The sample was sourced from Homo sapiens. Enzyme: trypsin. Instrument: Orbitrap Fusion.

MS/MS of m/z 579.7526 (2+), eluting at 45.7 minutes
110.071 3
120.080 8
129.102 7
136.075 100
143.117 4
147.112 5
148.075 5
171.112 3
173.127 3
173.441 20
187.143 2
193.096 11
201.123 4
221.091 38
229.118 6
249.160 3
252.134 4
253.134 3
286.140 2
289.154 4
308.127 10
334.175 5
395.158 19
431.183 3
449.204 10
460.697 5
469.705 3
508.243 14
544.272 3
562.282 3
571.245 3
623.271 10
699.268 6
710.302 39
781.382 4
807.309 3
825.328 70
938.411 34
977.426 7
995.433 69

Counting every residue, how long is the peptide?
Length: 10 residues.

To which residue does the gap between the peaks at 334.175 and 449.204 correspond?
The match is aspartate (D): gap 115.029, residue mass 115.027.

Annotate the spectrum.
y1 +K 147.112; y2 +C[+58.0055] 308.127; y3 +S 395.158; y4 +L 508.243; y5 +D 623.271; y6 +S 710.302; y7 +D 825.328; y8 +L 938.411; y8(2+) 469.705; y9 +G 995.433; b2 +YG 221.091; b3 +L 334.175; b4 +D 449.204; y1-H2O 129.102; y9-H2O 977.426; a2 193.096; internal GL-CO 143.117; internal GL 171.112; internal LS-CO 173.127; internal LS 201.123; internal LD 229.118; internal GLD 286.140; immonium Y 136.075

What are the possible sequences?
YGLDSDLSC[+58.0055]K (prob. 0.99)

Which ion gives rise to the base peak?
The m/z 136.075 peak is immonium Y, meaning the immonium ion of tyrosine.

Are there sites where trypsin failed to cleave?
No missed cleavages.